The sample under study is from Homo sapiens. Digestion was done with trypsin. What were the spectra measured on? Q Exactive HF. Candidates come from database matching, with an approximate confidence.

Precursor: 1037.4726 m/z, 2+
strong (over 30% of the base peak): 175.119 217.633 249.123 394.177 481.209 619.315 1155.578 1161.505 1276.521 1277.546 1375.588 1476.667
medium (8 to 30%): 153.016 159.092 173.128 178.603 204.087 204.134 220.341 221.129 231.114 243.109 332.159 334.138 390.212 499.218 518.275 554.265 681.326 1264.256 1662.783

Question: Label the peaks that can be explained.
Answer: 159.092 (immonium W), 204.134 (y2), 221.129 (a2), 231.114 (b2-18), 249.123 (b2), 390.212 (y3), 394.177 (b3-18), 481.209 (b4-18), 499.218 (b4), 518.275 (y5), 619.315 (y6), 681.326 (b6-18), 1161.505 (y11), 1276.521 (y12), 1375.588 (y13), 1476.667 (y14), 1662.783 (y16)

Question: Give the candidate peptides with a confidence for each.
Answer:
1. FTYSVTVDGC(cam)TSHTGAWGK (prob. 99%)

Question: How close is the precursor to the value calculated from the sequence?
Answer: With a calculated m/z of 1037.4704, the error comes to +2.1 ppm.

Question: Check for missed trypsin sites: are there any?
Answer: No.

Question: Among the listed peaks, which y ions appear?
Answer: y2, y3, y5, y6, y11, y12, y13, y14 and y16.